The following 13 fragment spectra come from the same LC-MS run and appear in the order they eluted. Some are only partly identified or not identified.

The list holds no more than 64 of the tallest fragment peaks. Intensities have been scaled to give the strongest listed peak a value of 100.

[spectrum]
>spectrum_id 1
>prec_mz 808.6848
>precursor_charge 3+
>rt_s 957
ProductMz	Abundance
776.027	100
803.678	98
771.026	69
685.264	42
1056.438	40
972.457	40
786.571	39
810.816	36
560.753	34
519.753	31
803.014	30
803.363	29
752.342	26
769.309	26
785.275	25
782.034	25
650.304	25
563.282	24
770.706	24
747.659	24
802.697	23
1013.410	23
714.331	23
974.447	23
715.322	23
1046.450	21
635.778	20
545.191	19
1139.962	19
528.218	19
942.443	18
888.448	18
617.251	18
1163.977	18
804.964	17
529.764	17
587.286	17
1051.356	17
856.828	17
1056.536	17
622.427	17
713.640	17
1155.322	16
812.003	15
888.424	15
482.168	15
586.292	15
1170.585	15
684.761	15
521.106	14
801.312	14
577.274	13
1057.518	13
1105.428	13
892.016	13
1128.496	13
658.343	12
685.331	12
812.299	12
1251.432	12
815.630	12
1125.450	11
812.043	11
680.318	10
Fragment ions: 658.343 -> y5 | 888.448 -> y7 +TE | 1056.536 -> y9 +PA | 1170.585 -> y10 +N | 650.304 -> y11++ +E | 482.168 -> b4 | 1125.450 -> b10 | 684.761 -> b12++ +EN | 942.443 -> y8-NH3 | 577.274 -> y10-NH3++ | 1046.450 -> y18-H2O++ | 635.778 -> b12-H3PO4++ | 810.816 -> b15-NH3++ | 776.027 -> prec-H3PO4+++ | 802.697 -> prec-H2O+++ | 803.014 -> prec-NH3+++
Likeliest peptide: VSQS[+79.9663]PSKDSEENPATEERPEK
ID confidence: likely
Close rivals: VS[+79.9663]QSPSKDSEENPATEERPEK, unlikely; VSQSPS[+79.9663]KDSEENPATEERPEK, unlikely
Positional isomers that this scan does not fully resolve.
Taxon: Homo sapiens; Precursor neutral mass: 2423.033 Da

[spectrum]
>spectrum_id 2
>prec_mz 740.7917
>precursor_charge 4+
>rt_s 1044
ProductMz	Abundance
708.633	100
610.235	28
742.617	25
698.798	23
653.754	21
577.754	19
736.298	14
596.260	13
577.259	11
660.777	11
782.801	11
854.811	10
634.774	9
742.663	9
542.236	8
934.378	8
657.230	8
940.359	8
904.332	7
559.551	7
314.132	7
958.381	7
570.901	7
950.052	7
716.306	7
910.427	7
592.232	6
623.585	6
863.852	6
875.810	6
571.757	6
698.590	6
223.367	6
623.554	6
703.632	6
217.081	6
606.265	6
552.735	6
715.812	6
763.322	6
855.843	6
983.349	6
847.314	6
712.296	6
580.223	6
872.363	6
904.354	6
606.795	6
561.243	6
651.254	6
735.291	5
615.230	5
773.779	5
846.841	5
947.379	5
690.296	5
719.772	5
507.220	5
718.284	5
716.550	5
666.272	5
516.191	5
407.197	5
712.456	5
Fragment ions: 610.235 -> y11++ | 653.754 -> y12++ +S | 718.284 -> y13++ +E | 782.801 -> y14++ +E | 847.314 -> y15++ +E | 875.810 -> y16++ +G | 904.332 -> y17++ +G | 958.381 -> y27+++ | 314.132 -> b3 +SPE | 577.259 -> b11++ | 698.798 -> b14++ +GGE | 763.322 -> b15++ +E | 561.243 -> y11-H3PO4++ | 773.779 -> y14-H2O++ | 690.296 -> b14-NH3++ | 716.306 -> prec-H3PO4++++ | 736.298 -> prec-H2O++++ | 716.550 -> prec-H3PO4++++ iso1
Likeliest peptide: SPEGPREEEAAGGEEESPDSS[+79.9663]PHGEASR
ID confidence: possible
Close rivals: SPEGPREEEAAGGEEESPDSSPHGEAS[+79.9663]R, unlikely; SPEGPREEEAAGGEEESPDS[+79.9663]SPHGEASR, unlikely
Positional isomers that this scan does not fully resolve.
Taxon: Homo sapiens; Precursor neutral mass: 2959.138 Da

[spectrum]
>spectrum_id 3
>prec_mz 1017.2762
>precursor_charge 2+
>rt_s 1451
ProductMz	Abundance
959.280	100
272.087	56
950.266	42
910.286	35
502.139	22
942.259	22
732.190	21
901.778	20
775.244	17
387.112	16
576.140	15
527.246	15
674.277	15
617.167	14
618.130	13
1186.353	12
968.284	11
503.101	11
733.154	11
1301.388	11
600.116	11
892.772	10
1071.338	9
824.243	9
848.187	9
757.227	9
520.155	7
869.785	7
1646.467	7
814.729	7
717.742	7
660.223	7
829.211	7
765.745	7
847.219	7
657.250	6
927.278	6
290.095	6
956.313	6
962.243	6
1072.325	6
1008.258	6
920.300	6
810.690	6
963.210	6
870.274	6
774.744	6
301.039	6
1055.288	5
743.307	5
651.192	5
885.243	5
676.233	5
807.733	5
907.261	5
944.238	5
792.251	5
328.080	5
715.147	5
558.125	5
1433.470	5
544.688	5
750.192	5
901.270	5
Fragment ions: 301.039 -> y2 +S[+79.9663]D | 503.101 -> y4 +DS | 618.130 -> y5 +D | 733.154 -> y6 +D | 848.187 -> y7 +D | 963.210 -> y8 +D | 527.246 -> b5 | 674.277 -> b6 +M[+15.9949] | 956.313 -> b8 +S[+79.9663]D | 1071.338 -> b9 +D | 1186.353 -> b10 +D | 1301.388 -> b11 +D | 1646.467 -> b14 +DDD | 290.095 -> y3-H3PO4 | 520.155 -> y5-H3PO4 | 600.116 -> y5-H2O | 715.147 -> y6-H2O | 657.250 -> b6-NH3 | 743.307 -> b7-H3PO4 | 824.243 -> b7-NH3 | 1433.470 -> b13-H3PO4 | 968.284 -> prec-H3PO4++ | 1008.258 -> prec-H2O++
Likeliest peptide: SPLNDM[+15.9949]S[+79.9663]DDDDDDDSS[+79.9663]D
ID confidence: likely
Close rivals: SPLNDM[+15.9949]S[+79.9663]DDDDDDDS[+79.9663]SD, unlikely
Positional isomers that this scan does not fully resolve.
Taxon: Homo sapiens; Precursor neutral mass: 2032.538 Da

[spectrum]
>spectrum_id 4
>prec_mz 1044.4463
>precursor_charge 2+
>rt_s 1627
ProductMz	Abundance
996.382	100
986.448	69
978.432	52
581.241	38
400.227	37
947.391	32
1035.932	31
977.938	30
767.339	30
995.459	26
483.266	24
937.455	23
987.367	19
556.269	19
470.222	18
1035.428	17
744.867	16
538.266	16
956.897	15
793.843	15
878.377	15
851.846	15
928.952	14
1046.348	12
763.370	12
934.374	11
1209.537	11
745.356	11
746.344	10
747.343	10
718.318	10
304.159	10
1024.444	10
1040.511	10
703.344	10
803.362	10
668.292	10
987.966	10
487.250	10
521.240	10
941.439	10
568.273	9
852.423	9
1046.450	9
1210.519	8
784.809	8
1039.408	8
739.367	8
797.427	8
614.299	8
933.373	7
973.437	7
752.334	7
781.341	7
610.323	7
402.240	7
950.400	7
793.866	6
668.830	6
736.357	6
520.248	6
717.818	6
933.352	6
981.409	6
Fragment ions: 400.227 -> y3 +PQR | 581.241 -> y4 +T[+79.9663] | 767.339 -> y6 +SV | 1024.444 -> y8 +EQ | 1209.537 -> y10 +AN | 717.818 -> y12++ +PQ | 851.846 -> y14++ +TS[+79.9663] | 487.250 -> b5 | 950.400 -> b9 | 483.266 -> y4-H3PO4 | 797.427 -> y7-H3PO4 | 878.377 -> y7-NH3 | 1040.511 -> y9-H3PO4 | 668.830 -> y12-H3PO4++ | 752.334 -> y13-H3PO4++ | 470.222 -> b5-NH3 | 556.269 -> b6-H3PO4 | 852.423 -> b9-H3PO4 | 933.373 -> b9-NH3 | 1046.450 -> b10-H2O | 995.459 -> prec-H3PO4++ | 1035.428 -> prec-H2O++ | 1035.932 -> prec-NH3++ | 718.318 -> y12++ iso1
Likeliest peptide: QGSITS[+79.9663]PQANEQSVT[+79.9663]PQR
ID confidence: confident
Mass error: +2.8 ppm; Taxon: Homo sapiens; Precursor neutral mass: 2086.878 Da

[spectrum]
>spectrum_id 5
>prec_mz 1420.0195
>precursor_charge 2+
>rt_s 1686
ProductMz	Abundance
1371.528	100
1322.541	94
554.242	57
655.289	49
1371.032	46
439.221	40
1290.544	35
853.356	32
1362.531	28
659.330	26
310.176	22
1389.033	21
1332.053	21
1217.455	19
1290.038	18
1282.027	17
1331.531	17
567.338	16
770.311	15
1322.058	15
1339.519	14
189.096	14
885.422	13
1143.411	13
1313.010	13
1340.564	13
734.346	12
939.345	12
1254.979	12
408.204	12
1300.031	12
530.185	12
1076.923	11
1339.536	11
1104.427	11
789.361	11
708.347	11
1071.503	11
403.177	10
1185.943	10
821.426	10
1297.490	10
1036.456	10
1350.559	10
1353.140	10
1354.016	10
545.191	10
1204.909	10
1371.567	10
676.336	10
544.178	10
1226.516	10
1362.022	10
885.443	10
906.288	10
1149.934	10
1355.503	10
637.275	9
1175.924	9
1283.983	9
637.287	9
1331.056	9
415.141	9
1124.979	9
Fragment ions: 310.176 -> y2 +YK | 439.221 -> y3 +E | 554.242 -> y4 +D | 655.289 -> y5 +T | 770.311 -> y6 +D | 659.330 -> b7 | 885.422 -> b9 +PE | 1143.411 -> b20++ | 637.287 -> y5-H2O | 853.356 -> y7-H3PO4 | 821.426 -> b9-CH4SO | 1371.032 -> prec-H3PO4++ | 1371.528 -> prec-H3PO4++ iso1
Likeliest peptide: GLM[+15.9949]AGGRPEGQYS[+79.9663]EDEDT[+79.9663]DTDEYK
ID confidence: possible
Close rivals: GLM[+15.9949]AGGRPEGQY[+79.9663]S[+79.9663]EDEDTDTDEYK, unlikely; GLM[+15.9949]AGGRPEGQY[+79.9663]SEDEDT[+79.9663]DTDEYK, unlikely
Positional isomers that this scan does not fully resolve.
Taxon: Homo sapiens; Precursor neutral mass: 2838.024 Da

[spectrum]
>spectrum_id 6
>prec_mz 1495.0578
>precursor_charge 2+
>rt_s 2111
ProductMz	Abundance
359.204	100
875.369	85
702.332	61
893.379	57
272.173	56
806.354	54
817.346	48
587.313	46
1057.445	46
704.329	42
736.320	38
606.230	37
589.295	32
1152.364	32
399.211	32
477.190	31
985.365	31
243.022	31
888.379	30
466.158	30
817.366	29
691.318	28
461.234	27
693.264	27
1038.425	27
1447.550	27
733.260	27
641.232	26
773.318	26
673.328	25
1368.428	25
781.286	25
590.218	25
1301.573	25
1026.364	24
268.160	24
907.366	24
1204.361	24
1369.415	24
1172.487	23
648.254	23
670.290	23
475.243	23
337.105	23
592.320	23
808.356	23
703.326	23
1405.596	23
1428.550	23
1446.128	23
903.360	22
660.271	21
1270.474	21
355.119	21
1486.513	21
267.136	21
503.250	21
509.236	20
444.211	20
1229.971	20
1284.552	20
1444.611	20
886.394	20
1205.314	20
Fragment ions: 272.173 -> y2 +PR | 359.204 -> y3 +S | 587.313 -> y5 +EV | 702.332 -> y6 +D | 817.366 -> y7 +D | 503.250 -> b5 | 691.318 -> b7 +ST | 806.354 -> b8 +D | 893.379 -> b9 +S | 1301.573 -> b13 | 886.394 -> y8-H3PO4 | 673.328 -> b7-H2O | 875.369 -> b9-H2O | 1038.425 -> b10-H2O
Likeliest peptide: SISQSSTDSYSSAAS[+79.9663]YTDSS[+79.9663]DDEVSPR
ID confidence: unlikely
Close rivals: SISQSSTDSYSSAAS[+79.9663]YTDS[+79.9663]SDDEVSPR, unlikely; SISQSSTDSYSSAASYT[+79.9663]DSS[+79.9663]DDEVSPR, unlikely; SISQSSTDSYSSAASYTDS[+79.9663]S[+79.9663]DDEVSPR, unlikely
Positional isomers that this scan does not fully resolve.
Precursor neutral mass: 2988.101 Da

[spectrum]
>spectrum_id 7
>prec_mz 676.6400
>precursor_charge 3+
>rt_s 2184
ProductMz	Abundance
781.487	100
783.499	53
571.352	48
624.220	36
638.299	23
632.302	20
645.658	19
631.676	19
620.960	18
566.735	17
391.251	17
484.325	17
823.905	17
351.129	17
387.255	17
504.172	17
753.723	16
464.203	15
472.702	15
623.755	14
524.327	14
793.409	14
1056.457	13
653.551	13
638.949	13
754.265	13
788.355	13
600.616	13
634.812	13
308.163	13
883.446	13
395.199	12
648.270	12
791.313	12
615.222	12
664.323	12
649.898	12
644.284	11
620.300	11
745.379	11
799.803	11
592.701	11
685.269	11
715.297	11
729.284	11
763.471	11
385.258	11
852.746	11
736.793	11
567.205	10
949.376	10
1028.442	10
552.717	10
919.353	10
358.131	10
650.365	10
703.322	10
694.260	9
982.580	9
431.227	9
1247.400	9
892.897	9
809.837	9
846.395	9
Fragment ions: 385.258 -> y3 +PLR | 484.325 -> y4 +V | 571.352 -> y5 +S | 781.487 -> y7 +PI | 391.251 -> y7++ | 982.580 -> y9 +SN | 431.227 -> b4 | 685.269 -> b6 +S[+79.9663]S | 567.205 -> b10++ | 624.220 -> b11++ +N | 729.284 -> b13++ +PI | 763.471 -> y7-H2O | 620.300 -> y11-NH3++ | 754.265 -> b7-H2O | 788.355 -> b8-H3PO4 | 615.222 -> b11-H2O++ | 623.755 -> b12-H3PO4++
Likeliest peptide: SKSQS[+79.9663]SSNC[+57.0215]SNPISVPLR
ID confidence: possible
Close rivals: SKSQSS[+79.9663]SNC[+57.0215]SNPISVPLR, unlikely; SKSQSSS[+79.9663]NC[+57.0215]SNPISVPLR, unlikely; S[+79.9663]KSQSSSNC[+57.0215]SNPISVPLR, unlikely
Positional isomers that this scan does not fully resolve.
Taxon: Homo sapiens; Precursor neutral mass: 2026.898 Da

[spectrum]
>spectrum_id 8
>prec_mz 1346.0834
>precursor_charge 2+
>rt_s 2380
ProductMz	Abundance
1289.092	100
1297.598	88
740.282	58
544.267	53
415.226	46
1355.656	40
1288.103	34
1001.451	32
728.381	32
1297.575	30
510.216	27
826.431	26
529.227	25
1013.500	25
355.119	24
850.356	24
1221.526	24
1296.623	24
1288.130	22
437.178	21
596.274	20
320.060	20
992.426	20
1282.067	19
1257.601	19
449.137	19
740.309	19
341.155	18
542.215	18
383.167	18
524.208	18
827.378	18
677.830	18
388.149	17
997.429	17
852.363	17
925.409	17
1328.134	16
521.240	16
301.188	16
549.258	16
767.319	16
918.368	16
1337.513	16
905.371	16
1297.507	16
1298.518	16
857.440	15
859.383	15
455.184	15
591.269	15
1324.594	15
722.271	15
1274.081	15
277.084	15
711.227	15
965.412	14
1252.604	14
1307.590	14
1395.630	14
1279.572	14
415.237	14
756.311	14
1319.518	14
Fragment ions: 301.188 -> y3 +GPK | 415.226 -> y4 +N | 544.267 -> y5 +E | 728.381 -> y7 +AL | 857.440 -> y8 +E | 1257.601 -> y12 | 677.830 -> y13++ +P | 455.184 -> b4 | 542.215 -> b5 +S | 1337.513 -> b11 | 437.178 -> b4-H2O | 524.208 -> b5-H2O | 740.282 -> b7-H3PO4 | 997.429 -> b9-H3PO4 | 1319.518 -> b11-H2O
Likeliest peptide: THTDSS[+79.9663]EKELEPEAAEEALENGPK
ID confidence: possible
Close rivals: T[+79.9663]HTDSSEKELEPEAAEEALENGPK, unlikely; THTDS[+79.9663]SEKELEPEAAEEALENGPK, unlikely
Positional isomers that this scan does not fully resolve.
Taxon: Homo sapiens; Precursor neutral mass: 2690.152 Da

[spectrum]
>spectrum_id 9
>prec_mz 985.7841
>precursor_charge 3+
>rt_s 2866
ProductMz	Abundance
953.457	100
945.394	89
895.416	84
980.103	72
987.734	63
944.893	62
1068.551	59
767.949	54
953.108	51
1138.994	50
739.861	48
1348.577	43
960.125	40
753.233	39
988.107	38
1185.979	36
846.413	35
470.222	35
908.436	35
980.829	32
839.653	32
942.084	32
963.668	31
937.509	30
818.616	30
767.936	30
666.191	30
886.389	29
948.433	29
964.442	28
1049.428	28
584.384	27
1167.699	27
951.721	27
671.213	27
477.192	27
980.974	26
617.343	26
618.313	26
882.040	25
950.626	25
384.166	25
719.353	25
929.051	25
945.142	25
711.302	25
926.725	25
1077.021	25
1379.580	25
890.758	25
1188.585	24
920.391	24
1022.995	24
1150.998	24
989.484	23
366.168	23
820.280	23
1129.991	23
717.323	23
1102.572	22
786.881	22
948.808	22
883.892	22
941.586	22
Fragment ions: 617.343 -> y5 | 1068.551 -> y10 | 384.166 -> b3 +HVM[+15.9949] | 666.191 -> b5 +S[+79.9663]D | 753.233 -> b6 +S | 1379.580 -> b12 | 1348.577 -> b25++ | 1188.585 -> y11-NH3 | 895.416 -> b17-H3PO4++ | 953.108 -> prec-H3PO4+++ | 964.442 -> prec-CH4SO+++ | 980.103 -> prec-NH3+++
Likeliest peptide: HVM[+15.9949]S[+79.9663]DSSLDLPTVSGQHPPAADIEDLK
ID confidence: likely
Close rivals: HVM[+15.9949]SDS[+79.9663]SLDLPTVSGQHPPAADIEDLK, unlikely; HVM[+15.9949]SDSS[+79.9663]LDLPTVSGQHPPAADIEDLK, unlikely
Positional isomers that this scan does not fully resolve.
Taxon: Homo sapiens; Precursor neutral mass: 2954.330 Da

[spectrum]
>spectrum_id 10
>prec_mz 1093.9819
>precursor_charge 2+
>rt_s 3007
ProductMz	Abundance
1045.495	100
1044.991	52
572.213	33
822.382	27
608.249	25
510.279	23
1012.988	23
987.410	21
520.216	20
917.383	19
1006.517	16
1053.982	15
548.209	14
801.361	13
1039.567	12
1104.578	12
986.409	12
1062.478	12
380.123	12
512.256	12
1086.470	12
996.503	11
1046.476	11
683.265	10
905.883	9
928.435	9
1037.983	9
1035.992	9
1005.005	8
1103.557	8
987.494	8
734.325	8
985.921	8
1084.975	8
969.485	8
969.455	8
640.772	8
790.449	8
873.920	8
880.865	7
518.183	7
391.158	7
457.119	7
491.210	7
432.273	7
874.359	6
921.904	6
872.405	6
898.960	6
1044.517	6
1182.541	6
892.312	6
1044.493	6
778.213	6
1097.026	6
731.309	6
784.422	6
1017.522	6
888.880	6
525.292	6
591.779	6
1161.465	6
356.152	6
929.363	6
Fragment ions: 790.449 -> y7 | 1006.517 -> y9 +TD | 1103.557 -> y10 +P | 608.249 -> b6 | 917.383 -> b9 +PPD | 1039.567 -> y10-CH4SO | 510.279 -> b6-H3PO4 | 986.409 -> b10-H3PO4 | 1044.991 -> prec-H3PO4++ | 1084.975 -> prec-H2O++ | 1045.495 -> prec-H3PO4++ iso1
Likeliest peptide: GAGVRS[+79.9663]PPDS[+79.9663]PTDALM[+15.9949]QLAK
ID confidence: probable
Mass error: +0.6 ppm; Taxon: Homo sapiens; Precursor neutral mass: 2185.949 Da

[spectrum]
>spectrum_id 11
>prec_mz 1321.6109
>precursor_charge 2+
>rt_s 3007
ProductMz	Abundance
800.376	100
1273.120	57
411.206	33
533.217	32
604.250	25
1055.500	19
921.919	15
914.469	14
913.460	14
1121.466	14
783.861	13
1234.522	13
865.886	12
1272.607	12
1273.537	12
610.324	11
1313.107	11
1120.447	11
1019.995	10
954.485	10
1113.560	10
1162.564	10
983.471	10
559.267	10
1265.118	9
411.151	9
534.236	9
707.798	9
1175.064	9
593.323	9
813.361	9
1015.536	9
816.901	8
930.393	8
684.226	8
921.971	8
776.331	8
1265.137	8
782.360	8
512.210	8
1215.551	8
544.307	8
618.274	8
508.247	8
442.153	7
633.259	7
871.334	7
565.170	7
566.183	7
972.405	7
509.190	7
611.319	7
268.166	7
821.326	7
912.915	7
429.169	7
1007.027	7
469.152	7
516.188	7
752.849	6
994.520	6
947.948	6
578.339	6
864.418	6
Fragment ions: 533.217 -> y5 | 604.250 -> y6 +A | 800.376 -> y8 +PV | 913.460 -> y9 +I | 509.190 -> b4 | 821.326 -> b7 +PQS | 1120.447 -> b10 +SPD | 783.861 -> b14++ | 921.919 -> b16++ +YI | 1019.995 -> b18++ +PV | 1055.500 -> b19++ +A | 516.188 -> y5-NH3 | 782.360 -> y8-H2O | 411.206 -> b4-H3PO4 | 912.915 -> b16-H2O++ | 1272.607 -> prec-H3PO4++ | 1313.107 -> prec-NH3++ | 268.166 -> int PVA | 914.469 -> y9 iso1
Likeliest peptide: RGQS[+79.9663]PQSSPDLPVHYIPVAPDSNT
ID confidence: probable
Mass error: -3.8 ppm; Taxon: Homo sapiens; Precursor neutral mass: 2641.207 Da

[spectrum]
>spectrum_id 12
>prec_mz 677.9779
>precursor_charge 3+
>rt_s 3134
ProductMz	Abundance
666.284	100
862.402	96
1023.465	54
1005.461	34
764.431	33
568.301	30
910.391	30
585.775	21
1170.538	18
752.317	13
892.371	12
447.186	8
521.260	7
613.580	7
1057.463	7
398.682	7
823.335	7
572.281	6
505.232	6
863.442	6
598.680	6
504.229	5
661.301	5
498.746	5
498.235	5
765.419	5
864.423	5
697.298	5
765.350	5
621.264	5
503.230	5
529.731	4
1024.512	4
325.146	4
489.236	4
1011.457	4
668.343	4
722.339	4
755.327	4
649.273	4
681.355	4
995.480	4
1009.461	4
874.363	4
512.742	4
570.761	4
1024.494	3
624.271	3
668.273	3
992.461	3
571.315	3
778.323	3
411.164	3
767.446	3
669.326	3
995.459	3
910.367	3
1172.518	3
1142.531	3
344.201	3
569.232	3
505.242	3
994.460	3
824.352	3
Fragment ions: 411.164 -> y3 +S[+79.9663]PK | 569.232 -> y5 +SA | 666.284 -> y6 +P | 765.350 -> y7 +V | 862.402 -> y8 +P | 1009.461 -> y9 +F | 505.242 -> y9++ | 752.317 -> b7 | 910.391 -> b9 +AS | 1023.465 -> b10 +I | 1170.538 -> b11 +F | 585.775 -> b11++ | 568.301 -> y6-H3PO4 | 764.431 -> y8-H3PO4 | 992.461 -> y9-NH3 | 892.371 -> b9-H2O | 1005.461 -> b10-H2O | 503.230 -> b10-H2O++ | 995.480 -> a10
Likeliest peptide: GDLVHDDASIFPVPSAS[+79.9663]PK
ID confidence: probable
Mass error: -11.4 ppm; Taxon: Homo sapiens; Precursor neutral mass: 2030.912 Da

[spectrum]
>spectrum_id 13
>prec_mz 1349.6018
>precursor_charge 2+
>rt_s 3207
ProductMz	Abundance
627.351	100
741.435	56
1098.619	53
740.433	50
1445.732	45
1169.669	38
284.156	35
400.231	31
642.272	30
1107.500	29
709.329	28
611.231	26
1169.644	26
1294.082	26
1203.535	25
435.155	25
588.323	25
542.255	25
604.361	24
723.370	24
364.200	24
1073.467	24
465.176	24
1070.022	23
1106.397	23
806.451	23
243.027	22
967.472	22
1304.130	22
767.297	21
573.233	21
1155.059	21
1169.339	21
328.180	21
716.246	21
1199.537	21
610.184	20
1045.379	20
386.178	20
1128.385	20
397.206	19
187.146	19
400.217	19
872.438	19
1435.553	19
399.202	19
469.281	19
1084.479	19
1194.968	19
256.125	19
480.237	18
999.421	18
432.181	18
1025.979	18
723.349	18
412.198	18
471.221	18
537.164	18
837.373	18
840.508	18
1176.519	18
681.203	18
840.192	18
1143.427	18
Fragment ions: 400.231 -> y3 +QPR | 627.351 -> y5 +NL | 740.433 -> y6 +L | 1098.619 -> y10 | 1169.669 -> y11 +A | 284.156 -> b3-H3PO4
Likeliest peptide: T[+79.9663]ISIADGNSSDSDADAGTTVLNLQPR
ID confidence: unlikely
Close rivals: TIS[+79.9663]IADGNSSDSDADAGTTVLNLQPR, unlikely; TISIADGNSSDS[+79.9663]DADAGTTVLNLQPR, unlikely; TISIADGNSS[+79.9663]DSDADAGTTVLNLQPR, unlikely
Positional isomers that this scan does not fully resolve.
Precursor neutral mass: 2697.189 Da

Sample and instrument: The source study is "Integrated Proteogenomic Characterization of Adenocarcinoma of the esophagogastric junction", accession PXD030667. The biological source of the sample is Homo sapiens. Digestion was done with trypsin. Acquired on autoflex.